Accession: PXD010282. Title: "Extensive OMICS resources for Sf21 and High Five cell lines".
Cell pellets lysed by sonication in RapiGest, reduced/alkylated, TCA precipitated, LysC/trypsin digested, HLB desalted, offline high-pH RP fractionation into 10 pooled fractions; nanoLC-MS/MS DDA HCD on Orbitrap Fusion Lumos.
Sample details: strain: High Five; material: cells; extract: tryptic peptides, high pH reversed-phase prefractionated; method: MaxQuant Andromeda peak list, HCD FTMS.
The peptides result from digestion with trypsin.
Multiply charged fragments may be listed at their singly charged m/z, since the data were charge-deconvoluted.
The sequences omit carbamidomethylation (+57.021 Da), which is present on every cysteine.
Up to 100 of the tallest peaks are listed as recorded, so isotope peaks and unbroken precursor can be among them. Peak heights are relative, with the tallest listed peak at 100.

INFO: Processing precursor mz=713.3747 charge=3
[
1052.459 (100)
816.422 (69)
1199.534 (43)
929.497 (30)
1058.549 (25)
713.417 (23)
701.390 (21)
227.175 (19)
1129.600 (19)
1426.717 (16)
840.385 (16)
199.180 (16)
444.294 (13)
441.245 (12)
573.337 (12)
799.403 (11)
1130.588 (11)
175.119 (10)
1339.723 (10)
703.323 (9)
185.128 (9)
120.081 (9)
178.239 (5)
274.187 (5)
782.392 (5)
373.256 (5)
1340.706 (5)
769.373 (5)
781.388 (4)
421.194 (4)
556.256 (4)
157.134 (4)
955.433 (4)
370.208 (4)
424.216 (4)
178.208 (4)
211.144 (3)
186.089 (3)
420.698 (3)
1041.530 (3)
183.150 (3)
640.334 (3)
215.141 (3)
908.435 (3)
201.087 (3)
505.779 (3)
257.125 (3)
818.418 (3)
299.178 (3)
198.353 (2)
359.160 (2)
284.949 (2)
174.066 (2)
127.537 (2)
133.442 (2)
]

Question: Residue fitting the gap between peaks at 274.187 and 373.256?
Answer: The distance between the peaks is 99.069, which fits the residue mass of valine (V), 99.068.

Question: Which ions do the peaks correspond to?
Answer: 816.422 (y(7)), 929.497 (y(8)), 1058.549 (y(9)), 701.390 (y(6)), 444.294 (y(4)), 441.245 (b(5)), 573.337 (y(5)), 799.403 (b(9)), 175.119 (y(1)), 1339.723 (y(12)), 185.128 (b(2)), 274.187 (y(2)), 373.256 (y(3)), 781.388 (b(9)-H2O), 157.134 (a(2)), 370.208 (b(4)), 424.216 (b(5)-NH3), 211.144 (PL internal), 186.089 (AN internal), 1041.530 (y(9)-NH3), 183.150 (PL-CO internal), 201.087 (AE internal), 257.125 (ANA internal)

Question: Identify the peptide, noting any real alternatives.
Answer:
  ALANAPSSSPLAEIDQEAVVR	99%

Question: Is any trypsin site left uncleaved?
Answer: None present.